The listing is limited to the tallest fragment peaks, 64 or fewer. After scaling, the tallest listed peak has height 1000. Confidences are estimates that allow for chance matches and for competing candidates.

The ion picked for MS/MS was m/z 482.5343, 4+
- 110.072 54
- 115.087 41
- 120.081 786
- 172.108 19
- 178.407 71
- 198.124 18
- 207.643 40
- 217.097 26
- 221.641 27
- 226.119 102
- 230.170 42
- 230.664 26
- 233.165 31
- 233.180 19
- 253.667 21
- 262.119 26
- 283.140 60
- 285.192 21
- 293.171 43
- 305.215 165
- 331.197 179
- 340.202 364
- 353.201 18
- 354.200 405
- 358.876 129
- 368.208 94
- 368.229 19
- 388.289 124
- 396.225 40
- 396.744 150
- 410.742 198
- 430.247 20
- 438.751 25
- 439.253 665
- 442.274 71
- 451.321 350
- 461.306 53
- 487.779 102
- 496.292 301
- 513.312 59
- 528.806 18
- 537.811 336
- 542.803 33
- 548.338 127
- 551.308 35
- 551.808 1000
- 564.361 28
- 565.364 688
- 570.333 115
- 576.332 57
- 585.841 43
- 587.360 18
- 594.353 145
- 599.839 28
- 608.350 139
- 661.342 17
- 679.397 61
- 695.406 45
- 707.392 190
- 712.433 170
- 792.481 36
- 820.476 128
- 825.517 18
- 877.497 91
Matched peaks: y1+ +K[+304.2071] = 451.32 | y2+ +N = 565.36 | y3+ +F = 712.43 | y4+ +L = 825.52 | y9++ = 679.40 | y9++++ = 340.20 | b1+ +[+304.2071]-H = 442.27 | b1++ = 221.64 | b2+ +A = 513.31 | b3+ +G = 570.33 | b4+ +H = 707.39 | b4++ = 354.20 | b5+ +L = 820.48 | b5++ = 410.74 | b6+ +G = 877.50 | b6++ = 439.25 | b6+++ = 293.17 | b7++ +P = 487.78 | b8++ +Q = 551.81 | b8+++ = 368.21 | b9++ +L = 608.35 | y2-NH3+ = 548.34 | y3-NH3+ = 695.41 | b6-H2O++ = 430.25 | b8-H2O++ = 542.80 | b9-NH3++ = 599.84 | a5+ = 792.48 | PQ-CO internal = 198.12 | PQ internal = 226.12 | FN internal = 262.12 | GPQ internal = 283.14 | LGPQ internal = 396.23 | imm. H = 110.07 | imm. F = 120.08 | cleaved tag = 305.22
Best candidate: [+304.2071]-HAGHLGPQLFNK[+304.2071] (confident, 99%)
Molecular formula: C76[13C]14H141N21[15N]4O21 | Calculated monoisotopic mass: 1926.1085 Da | Share of listed intensity explained: 76% | Protein match: Uroporphyrinogen decarboxylase (UROD, P06132) | Protein positions: 220-231 | Neutral mass: 1926.108 Da | Specificity: one end was not made by the enzyme | Stretches of unproven order: none

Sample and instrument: Sample origin: Homo sapiens. Conditions of this sample: strain: HCT116; material: cell lysate; extract: soluble fraction after 48-58 °C heat gradient; multiplexed treatments: water control, O-acetyl-ADP-ribose, ADP-ribose, nicotinamide, NAD, AMP (1 mM each). Digest: trypsin. Instrument = Orbitrap Fusion Lumos; fragmentation = HCD.